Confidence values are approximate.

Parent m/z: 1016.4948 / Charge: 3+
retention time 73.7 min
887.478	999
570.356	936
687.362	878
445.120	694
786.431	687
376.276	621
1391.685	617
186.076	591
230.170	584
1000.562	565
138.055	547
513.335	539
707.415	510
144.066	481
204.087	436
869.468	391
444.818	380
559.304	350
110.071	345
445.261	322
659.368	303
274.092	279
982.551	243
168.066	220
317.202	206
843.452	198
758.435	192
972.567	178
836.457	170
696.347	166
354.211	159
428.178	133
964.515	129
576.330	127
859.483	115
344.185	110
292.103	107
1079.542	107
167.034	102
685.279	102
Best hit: no reliable match

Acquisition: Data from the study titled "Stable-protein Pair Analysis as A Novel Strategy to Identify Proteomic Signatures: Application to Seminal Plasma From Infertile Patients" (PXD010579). The specimen is from Homo sapiens. The study sought seminal plasma proteome signatures of infertile men grouped by semen parameters (normozoospermic, asthenozoospermic, oligozoospermic, azoospermic; 4 each). It used TMT 10-plex quantification in two multiplex pools, each with 8 patient samples plus a pooled internal control, and analysed stable-protein pairs. The single deposited run is one multiplexed pool mixing several patient groups. Recorded for this sample: material: seminal plasma. Proteolysis was carried out with trypsin. Fragmentation: HCD; instrument: LTQ Orbitrap Velos.